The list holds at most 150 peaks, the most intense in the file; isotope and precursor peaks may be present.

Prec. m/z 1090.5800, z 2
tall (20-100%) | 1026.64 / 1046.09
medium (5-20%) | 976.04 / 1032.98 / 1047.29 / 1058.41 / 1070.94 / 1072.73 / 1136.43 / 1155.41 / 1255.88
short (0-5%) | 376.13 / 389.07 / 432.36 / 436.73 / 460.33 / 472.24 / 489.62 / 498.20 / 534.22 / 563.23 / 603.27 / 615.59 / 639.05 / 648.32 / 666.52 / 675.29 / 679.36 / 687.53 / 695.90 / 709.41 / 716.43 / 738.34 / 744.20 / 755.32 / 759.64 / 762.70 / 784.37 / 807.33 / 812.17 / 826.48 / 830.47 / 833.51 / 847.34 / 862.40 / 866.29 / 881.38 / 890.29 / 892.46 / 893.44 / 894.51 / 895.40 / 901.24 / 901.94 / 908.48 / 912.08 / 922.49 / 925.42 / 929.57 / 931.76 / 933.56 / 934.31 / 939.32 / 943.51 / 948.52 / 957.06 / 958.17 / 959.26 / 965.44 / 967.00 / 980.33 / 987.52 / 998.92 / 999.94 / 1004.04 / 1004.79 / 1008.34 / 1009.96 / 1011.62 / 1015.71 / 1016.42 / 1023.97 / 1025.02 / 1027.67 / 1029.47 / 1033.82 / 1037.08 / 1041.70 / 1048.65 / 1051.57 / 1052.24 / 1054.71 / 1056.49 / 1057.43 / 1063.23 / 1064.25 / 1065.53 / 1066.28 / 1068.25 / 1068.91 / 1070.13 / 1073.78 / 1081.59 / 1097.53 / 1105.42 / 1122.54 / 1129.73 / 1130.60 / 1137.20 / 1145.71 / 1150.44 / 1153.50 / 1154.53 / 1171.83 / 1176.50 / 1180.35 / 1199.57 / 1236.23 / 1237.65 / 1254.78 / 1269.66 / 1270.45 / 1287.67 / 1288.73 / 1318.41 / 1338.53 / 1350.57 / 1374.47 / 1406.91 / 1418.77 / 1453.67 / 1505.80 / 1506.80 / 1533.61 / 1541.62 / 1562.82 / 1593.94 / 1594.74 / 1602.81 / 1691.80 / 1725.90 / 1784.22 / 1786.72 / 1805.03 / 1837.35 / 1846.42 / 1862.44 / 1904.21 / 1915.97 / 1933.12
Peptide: TGAPQYGSYGTAPVNLNIK[+229.1629]
Reliability: 0.99
PTMs: a TMT 6/10/11-plex tag on K19
Chemical formula: C95[13C]4H155N24[15N]O30
Calculated monoisotopic mass: 2179.1476 Da
Precursor error: -1.0 ppm
Explained intensity: 22%
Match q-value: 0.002
Protein match: Pre-mRNA 3'-end-processing factor FIP1 (FIP1L1, Q6UN15)
Position in protein: 105-123
Residues whose order the peaks leave open: T1-G2, P4-Q5, G7-S8, G10-T11, P13-V14, N15-N17, I18-K19
Interpreted peaks: 830.47 (y5), 925.42 (b9), 976.04 (y16^2), 1011.62 (y17^2), 1026.64 (y7), 1027.67 (y7 isotope), 1066.28 (b11-NH3), 1097.53 (y8), 1136.43 (b12-H2O), 1154.53 (b12), 1237.65 (y10-H2O), 1255.88 (y10), 1418.77 (y11), 1562.82 (y13), 1691.80 (b17), 1725.90 (y14)

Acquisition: Taxon: Homo sapiens. Recorded for this sample: fraction: 2. Protease used: trypsin. Tandem mass spectra were obtained on Orbitrap Fusion Lumos by means of CID fragmentation. Fragment tolerance: 0.5 m/z.